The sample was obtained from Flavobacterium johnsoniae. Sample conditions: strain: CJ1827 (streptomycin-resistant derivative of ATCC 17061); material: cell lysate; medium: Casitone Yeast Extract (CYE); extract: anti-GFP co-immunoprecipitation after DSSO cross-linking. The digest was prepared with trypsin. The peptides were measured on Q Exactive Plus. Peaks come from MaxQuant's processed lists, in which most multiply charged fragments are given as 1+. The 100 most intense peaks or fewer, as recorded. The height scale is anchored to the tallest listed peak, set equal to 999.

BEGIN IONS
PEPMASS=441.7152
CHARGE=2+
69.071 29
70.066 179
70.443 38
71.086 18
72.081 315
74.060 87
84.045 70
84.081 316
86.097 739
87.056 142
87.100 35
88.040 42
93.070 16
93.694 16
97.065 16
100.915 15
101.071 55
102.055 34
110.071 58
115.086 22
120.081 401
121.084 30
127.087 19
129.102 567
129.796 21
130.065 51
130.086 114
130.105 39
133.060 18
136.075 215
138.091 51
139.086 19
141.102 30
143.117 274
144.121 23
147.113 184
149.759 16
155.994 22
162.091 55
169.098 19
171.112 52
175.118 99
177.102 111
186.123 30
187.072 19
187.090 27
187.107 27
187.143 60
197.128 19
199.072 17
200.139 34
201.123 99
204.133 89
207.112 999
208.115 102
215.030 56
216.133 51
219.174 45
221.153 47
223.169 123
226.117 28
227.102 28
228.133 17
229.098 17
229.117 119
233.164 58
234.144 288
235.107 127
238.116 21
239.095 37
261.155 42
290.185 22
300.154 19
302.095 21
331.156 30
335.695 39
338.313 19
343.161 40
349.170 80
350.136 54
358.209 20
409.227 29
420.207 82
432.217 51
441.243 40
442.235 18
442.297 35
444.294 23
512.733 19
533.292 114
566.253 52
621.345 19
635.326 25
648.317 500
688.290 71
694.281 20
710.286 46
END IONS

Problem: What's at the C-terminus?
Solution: Residue: lysine (K).

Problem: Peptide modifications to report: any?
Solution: Modifications to report: none.

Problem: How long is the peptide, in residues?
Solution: Residues: 8.

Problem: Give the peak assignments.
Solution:
* 147.113 = y1
* 234.144 = y2
* 349.170 = y3
* 420.207 = y4
* 533.292 = y5
* 648.317 = y6
* 235.107 = b2
* 350.136 = b3
* 129.102 = y1-H2O
* 130.086 = y1-NH3
* 216.133 = y2-H2O
* 207.112 = a2
* 187.072 = internal-AD
* 201.123 = internal-DL-CO
* 229.117 = internal-DL
* 300.154 = internal-DLA
* 84.081 = imm K-NH3
* 86.097 = imm L/I
* 88.040 = imm D
* 120.081 = imm F
* 87.100 = imm L/I 13C
* 121.084 = imm F 13C
* 208.115 = a2 13C

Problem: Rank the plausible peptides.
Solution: SFDLADSK (very high, 99%)